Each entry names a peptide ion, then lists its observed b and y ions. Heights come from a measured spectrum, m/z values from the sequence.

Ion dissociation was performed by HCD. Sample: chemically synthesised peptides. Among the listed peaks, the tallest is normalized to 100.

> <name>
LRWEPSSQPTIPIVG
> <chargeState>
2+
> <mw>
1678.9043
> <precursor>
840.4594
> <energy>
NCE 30
|m/e|intensity|annotation|
|---|---|---|
|1295.674|100|b11|
|385.245|96|y4|
|984.490|49|b8|
|585.314|20|b4|
|1182.590|18|b10|
|175.108|14|y2|
|492.749|12|b8^2+|
|696.867|12|b12^2+|
|591.799|7|b10^2+|
|856.431|7|b7|
|648.341|6|b11^2+|
|696.429|6|y7|
|1505.811|6|b13|
|541.275|5|b9^2+|
|769.399|5|b6|
|288.192|4|y3|
|270.192|3|b2|
|498.329|3|y5|
|682.367|1|b5|
//

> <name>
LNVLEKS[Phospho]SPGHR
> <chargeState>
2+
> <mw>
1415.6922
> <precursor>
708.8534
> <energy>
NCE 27
|m/e|intensity|annotation|
|---|---|---|
|327.203|100|b3|
|228.134|92|b2|
|466.252|58|y4|
|553.284|50|y5|
|720.282|48|y6|
|595.290|46|y10^2+|
|569.329|45|b5|
|175.119|41|y1|
|545.756|37|y9^2+|
|1090.504|37|y9|
|977.420|32|y8|
|652.311|27|y11^2+|
|848.377|26|y7|
|440.287|20|b4|
|697.424|19|b6|
|1189.573|16|y10|
|369.199|6|y3|
//

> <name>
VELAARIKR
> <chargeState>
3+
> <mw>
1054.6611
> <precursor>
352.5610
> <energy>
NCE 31
|m/e|intensity|annotation|
|---|---|---|
|414.282|100|y7^2+|
|478.804|95|y8^2+|
|175.119|24|y1|
|357.740|16|y6^2+|
|229.118|9|b2|
|322.222|3|y5^2+|
|416.298|3|y3|
|303.214|1|y2|
//

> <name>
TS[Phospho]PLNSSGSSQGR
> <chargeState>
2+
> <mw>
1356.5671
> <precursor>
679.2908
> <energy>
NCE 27
|m/e|intensity|annotation|
|---|---|---|
|545.268|100|y11^2+|
|879.391|64|y9|
|765.349|56|y8|
|678.317|34|y7|
|591.284|26|y6|
|1089.528|17|y11|
|992.476|15|y10|
|269.053|14|b2|
|479.190|10|b4|
|534.263|7|y5|
|593.233|7|b5|
|232.140|6|y2|
|447.231|6|y4|
|360.199|3|y3|
|175.119|2|y1|
|628.767|2|y12^2+|
|680.265|2|b6|
//

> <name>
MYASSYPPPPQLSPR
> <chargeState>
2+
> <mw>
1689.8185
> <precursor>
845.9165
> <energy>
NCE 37
|m/e|intensity|annotation|
|---|---|---|
|988.557|100|y9|
|891.505|28|y8|
|794.452|19|y7|
|295.111|17|b2|
|397.730|16|y7^2+|
|446.256|14|y8^2+|
|697.399|9|y6|
|1151.621|9|y10|
|366.148|8|b3|
|494.782|6|y9^2+|
|1238.653|6|y11|
|175.119|5|y1|
|272.172|5|y2|
|472.288|4|y4|
|1325.685|4|y12|
|359.204|2|y3|
//

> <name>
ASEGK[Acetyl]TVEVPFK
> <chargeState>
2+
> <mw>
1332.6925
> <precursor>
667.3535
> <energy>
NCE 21
|m/e|intensity|annotation|
|---|---|---|
|391.234|100|y3|
|819.461|64|y7|
|943.473|40|b9|
|1046.588|31|y9|
|588.319|28|y10^2+|
|619.345|28|y5|
|490.302|23|y4|
|515.246|23|b5|
|718.413|22|y6|
|844.405|14|b8|
|631.835|11|y11^2+|
|715.362|9|b7|
|989.567|9|y8|
|616.294|8|b6|
|147.113|7|y1|
|159.076|7|b2|
|523.798|6|y9^2+|
|1175.631|5|y10|
|1187.594|5|b11|
|345.140|4|b4|
|288.119|3|b3|
|294.181|3|y2|
|495.287|3|y8^2+|
//

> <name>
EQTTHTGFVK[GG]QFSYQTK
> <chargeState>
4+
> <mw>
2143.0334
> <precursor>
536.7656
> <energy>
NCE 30
|m/e|intensity|annotation|
|---|---|---|
|626.314|100|y5|
|773.383|83|y6|
|774.396|44|y12^2+|
|539.282|43|y4|
|901.441|34|y7|
|572.293|26|y8^2+|
|248.160|23|y2|
|147.113|21|y1|
|376.219|17|y3|
|621.828|12|y9^2+|
|629.651|12|y15^3+|
|595.969|6|y14^3+|
|666.650|6|b16^3+|
|723.872|6|y11^2+|
|1143.579|6|y8|
|258.108|5|b2|
|387.195|5|y6^2+|
|842.926|5|y13^2+|
|1001.469|5|b9|
|451.224|4|y7^2+|
|695.362|4|y10^2+|
|270.145|3|y4^2+|
|313.661|3|y5^2+|
|415.207|3|b10^3+|
|501.238|3|b9^2+|
//

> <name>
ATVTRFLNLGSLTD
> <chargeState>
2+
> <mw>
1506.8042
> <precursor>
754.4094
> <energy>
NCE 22
|m/e|intensity|annotation|
|---|---|---|
|235.092|100|y2|
|687.891|83|b13^2+|
|1016.589|57|b9|
|789.462|43|b7|
|1273.726|43|b12|
|492.230|39|y5|
|903.505|39|b8|
|719.357|35|y7|
|1160.642|35|b11|
|348.177|30|y3|
|580.825|26|b11^2+|
|1073.610|26|b10|
|605.314|17|y6|
|618.833|17|y11^2+|
|637.367|17|b12^2+|
|435.209|13|y4|
|537.309|13|b10^2+|
|1236.658|13|y11|
|173.092|9|b2|
//